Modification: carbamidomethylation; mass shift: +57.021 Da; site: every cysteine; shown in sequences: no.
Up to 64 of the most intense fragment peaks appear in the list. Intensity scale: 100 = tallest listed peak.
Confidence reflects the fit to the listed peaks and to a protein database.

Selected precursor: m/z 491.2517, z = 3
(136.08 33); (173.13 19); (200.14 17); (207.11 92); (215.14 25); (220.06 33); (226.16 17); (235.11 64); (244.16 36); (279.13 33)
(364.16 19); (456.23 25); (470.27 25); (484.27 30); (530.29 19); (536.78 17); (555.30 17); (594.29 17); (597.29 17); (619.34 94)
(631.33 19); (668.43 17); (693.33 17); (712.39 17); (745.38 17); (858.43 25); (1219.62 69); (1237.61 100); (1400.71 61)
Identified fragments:
244.16  y2 +PK
470.27  y4 +PE
745.38  y7 +SST
858.43  y8 +L
1237.61  y11 +ELH
619.34  y11^2
1400.71  y12 +Y
235.11  b2 +AY
364.16  b3 +E
226.16  y2-H2O
1219.62  y11-H2O
207.11  a2
136.08  imm Y
Best match: AYELHLSSTPEPK, confident
Formula: C66H102N16O22 | Precursor error: -1.5 ppm | Intensity explained: 66% | Cleavages seen: 7 of 12 | Observed mass: 1470.733 Da | Order not fixed by the main ion series: L4-H5, S7-T9, P10-E11, P12-K13

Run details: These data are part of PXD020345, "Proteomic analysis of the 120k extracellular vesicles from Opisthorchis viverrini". This sample is of Opisthorchis viverrini origin. Digestion of the proteins employed trypsin. Measured on TripleTOF 6600.